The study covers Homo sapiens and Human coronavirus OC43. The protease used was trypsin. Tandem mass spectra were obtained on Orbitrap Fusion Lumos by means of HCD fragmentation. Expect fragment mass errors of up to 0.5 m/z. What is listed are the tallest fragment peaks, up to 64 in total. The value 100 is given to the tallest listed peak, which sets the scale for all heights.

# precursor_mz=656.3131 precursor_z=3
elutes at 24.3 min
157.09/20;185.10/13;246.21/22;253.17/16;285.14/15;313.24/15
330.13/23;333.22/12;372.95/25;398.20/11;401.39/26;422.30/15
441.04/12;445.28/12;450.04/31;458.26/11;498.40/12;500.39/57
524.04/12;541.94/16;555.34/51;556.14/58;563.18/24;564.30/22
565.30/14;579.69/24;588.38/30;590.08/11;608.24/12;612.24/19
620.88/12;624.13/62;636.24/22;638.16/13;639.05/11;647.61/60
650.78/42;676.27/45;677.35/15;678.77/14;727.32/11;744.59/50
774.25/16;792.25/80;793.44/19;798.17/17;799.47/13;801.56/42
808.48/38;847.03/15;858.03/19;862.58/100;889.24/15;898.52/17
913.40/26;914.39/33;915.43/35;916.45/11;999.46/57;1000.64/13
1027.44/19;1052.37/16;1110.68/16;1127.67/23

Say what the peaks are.
y6 (647.61), y7 (744.59), y7^2 (372.95), y8 (801.56), y9 (915.43), y9^2 (458.26), y11^2 (588.38), b6 (792.25), b7^2 (445.28), b8 (1052.37), b10^2 (612.24), y8^2 or b3 (401.39), precursor-H2O^3 (650.78), b6 isotope (793.44), y9 isotope (916.45)

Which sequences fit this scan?
ERDFEDPYNGPGSSLRK (very high)

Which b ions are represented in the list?
b6, b7, b8 and b10.

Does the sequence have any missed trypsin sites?
After R2 and R16; 2 in total.

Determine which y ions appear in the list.
y6, y7, y8, y9 and y11.